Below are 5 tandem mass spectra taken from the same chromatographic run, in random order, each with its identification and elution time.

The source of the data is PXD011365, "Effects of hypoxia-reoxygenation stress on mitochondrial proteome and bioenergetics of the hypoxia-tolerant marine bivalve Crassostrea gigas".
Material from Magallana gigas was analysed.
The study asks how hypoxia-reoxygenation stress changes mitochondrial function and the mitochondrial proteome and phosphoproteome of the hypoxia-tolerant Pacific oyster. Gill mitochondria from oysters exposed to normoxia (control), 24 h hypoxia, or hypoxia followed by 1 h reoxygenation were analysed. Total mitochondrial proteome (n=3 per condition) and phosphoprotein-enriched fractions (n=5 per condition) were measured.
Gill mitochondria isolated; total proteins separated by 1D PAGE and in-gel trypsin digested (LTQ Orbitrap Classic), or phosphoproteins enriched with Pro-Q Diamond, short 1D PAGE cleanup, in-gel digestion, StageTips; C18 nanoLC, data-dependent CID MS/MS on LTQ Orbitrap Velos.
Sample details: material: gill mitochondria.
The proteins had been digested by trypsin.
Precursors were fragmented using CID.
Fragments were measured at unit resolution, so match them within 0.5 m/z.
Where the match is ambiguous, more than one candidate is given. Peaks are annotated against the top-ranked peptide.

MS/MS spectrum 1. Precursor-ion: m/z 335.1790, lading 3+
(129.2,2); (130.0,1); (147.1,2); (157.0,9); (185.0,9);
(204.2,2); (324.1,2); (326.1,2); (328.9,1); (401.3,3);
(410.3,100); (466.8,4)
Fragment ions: 147.1 is y1+ +K | 410.3 is y7++ | 466.8 is y8++ +L | 185.0 is b2+ +AL | 401.3 is y7-H2O++ | 157.0 is a2+
What it could be:
1. ALGDYIHSK | 99%
Elution time: 32.9 minutes

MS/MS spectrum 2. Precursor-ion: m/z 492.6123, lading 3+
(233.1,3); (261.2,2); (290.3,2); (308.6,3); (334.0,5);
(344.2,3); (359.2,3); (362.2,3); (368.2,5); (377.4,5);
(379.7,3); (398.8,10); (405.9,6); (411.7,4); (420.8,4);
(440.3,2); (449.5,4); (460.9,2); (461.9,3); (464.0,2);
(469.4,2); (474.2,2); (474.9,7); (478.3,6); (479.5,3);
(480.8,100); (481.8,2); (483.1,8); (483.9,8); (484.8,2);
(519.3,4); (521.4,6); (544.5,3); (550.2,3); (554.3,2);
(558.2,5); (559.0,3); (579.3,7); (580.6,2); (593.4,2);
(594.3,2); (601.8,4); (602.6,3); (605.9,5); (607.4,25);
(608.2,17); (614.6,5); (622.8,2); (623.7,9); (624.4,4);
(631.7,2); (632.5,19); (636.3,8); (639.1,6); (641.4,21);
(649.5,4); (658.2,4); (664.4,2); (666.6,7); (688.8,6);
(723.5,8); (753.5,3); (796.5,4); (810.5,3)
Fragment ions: 521.4 is y4+ | 636.3 is y5+ +D | 723.5 is y6+ +S | 810.5 is y7+ +S | 632.5 is y11++ | 666.6 is b6+ | 753.5 is b7+ +S | 623.7 is y11-H2O++ or y11-NH3++
What it could be:
1. VLRPLSSSDFNIK | 99%
Elution time: 47.3 minutes

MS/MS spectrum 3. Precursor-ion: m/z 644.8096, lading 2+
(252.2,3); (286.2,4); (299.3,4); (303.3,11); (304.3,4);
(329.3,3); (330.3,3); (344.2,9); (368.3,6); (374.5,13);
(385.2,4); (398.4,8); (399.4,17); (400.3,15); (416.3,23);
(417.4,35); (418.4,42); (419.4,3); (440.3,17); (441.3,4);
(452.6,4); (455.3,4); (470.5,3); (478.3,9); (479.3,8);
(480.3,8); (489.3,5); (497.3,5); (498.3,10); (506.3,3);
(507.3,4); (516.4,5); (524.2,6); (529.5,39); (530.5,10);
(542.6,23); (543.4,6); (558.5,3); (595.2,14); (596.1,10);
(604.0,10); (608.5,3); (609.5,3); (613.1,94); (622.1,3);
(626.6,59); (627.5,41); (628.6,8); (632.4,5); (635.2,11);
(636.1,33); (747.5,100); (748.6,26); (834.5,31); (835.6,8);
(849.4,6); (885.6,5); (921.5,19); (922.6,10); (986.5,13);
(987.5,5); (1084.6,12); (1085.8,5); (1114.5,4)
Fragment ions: 303.3 is y3+ +GAR | 440.3 is y4+ +H | 747.5 is y7+ +PPI | 374.5 is y7++ | 834.5 is y8+ +S | 921.5 is y9+ +S | 1084.6 is y10+ +Y | 368.3 is b3+ +GM[+15.9949]Y | 455.3 is b4+ +S | 849.4 is b8+ | 986.5 is b9+ +H | 1114.5 is b11+ +GA | 286.2 is y3-NH3+ | 632.4 is y6-H2O+ | 524.2 is b5-H2O+ | 636.1 is precursor-H2O++ | 441.3 is y4+ isotope | 748.6 is y7+ isotope | 835.6 is y8+ isotope | 922.6 is y9+ isotope | 987.5 is b9+ isotope | 1085.8 is y10+ isotope
What it could be:
1. GM[+15.9949]YSSPPIHGAR | 99%
Elution time: 10.1 minutes

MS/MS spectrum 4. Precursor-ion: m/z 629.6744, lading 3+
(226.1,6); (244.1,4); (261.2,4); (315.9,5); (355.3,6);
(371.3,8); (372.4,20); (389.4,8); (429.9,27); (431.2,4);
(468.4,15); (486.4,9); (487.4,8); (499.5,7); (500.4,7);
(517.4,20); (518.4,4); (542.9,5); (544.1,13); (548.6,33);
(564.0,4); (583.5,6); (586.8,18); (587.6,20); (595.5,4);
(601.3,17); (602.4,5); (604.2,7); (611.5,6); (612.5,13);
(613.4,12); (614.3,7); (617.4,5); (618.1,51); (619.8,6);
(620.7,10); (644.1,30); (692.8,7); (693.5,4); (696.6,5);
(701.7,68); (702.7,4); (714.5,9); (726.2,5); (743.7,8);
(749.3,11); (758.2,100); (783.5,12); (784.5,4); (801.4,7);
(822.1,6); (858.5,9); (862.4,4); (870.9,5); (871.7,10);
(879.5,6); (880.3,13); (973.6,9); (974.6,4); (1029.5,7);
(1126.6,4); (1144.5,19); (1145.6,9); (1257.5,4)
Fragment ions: 261.2 is y2+ +NK | 389.4 is y3+ +Q | 517.4 is y4+ +K | 315.9 is y5++ +I | 743.7 is y6+ +I | 858.5 is y7+ +D | 973.6 is y8+ +D | 544.1 is y9++ +L | 587.6 is y10++ +S | 644.1 is y11++ +L | 701.7 is y12++ +D | 758.2 is y13++ +L | 822.1 is y14++ +K | 548.6 is y14+++ | 879.5 is y15++ +D | 586.8 is y15+++ | 486.4 is b4+ | 601.3 is b5+ +D | 714.5 is b6+ +L | 801.4 is b7+ +S | 1029.5 is b9+ +LD | 1144.5 is b10+ +D | 1257.5 is b11+ +I | 371.3 is y3-H2O+ | 612.5 is y5-H2O+ | 355.3 is b3-H2O+ | 783.5 is b7-H2O+ | 1126.6 is b10-H2O+ | 429.9 is y7++ or y11+++ | 468.4 is b4-H2O+ or y12+++ | 518.4 is y4+ isotope | 602.4 is b5+ isotope | 784.5 is b7-H2O+ isotope | 974.6 is y8+ isotope | 1145.6 is b10+ isotope
What it could be:
1. [+42.0106]-SDKLDLSLDDIIKQNK | 99%
Elution time: 69.1 minutes

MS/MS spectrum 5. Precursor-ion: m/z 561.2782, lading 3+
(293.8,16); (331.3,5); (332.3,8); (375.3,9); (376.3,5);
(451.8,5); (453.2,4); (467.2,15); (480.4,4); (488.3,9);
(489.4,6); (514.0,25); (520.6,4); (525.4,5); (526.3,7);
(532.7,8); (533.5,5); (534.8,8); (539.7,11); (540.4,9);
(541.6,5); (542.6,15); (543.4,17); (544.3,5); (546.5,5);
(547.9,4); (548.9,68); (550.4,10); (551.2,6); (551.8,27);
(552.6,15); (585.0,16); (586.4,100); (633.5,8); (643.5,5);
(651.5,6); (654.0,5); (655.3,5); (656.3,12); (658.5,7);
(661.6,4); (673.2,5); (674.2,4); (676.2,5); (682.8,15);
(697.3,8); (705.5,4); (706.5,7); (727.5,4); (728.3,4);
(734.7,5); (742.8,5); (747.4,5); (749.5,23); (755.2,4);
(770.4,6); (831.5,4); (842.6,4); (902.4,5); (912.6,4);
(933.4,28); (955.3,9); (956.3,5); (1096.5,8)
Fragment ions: 586.4 is y5+ | 293.8 is y5++ | 749.5 is y6+ +Y | 375.3 is y6++ | 912.6 is y7+ +Y | 514.0 is y8++ +N | 585.0 is y10++ +AA | 682.8 is y12++ +PV | 747.4 is y13++ +E | 656.3 is b7+ | 770.4 is b8+ +N | 933.4 is b9+ +Y | 467.2 is b9++ | 1096.5 is b10+ +Y | 548.9 is b10++ | 539.7 is b10-H2O++
What it could be:
1. TSEPVAANYYPINSR | 99%
Elution time: 43.0 minutes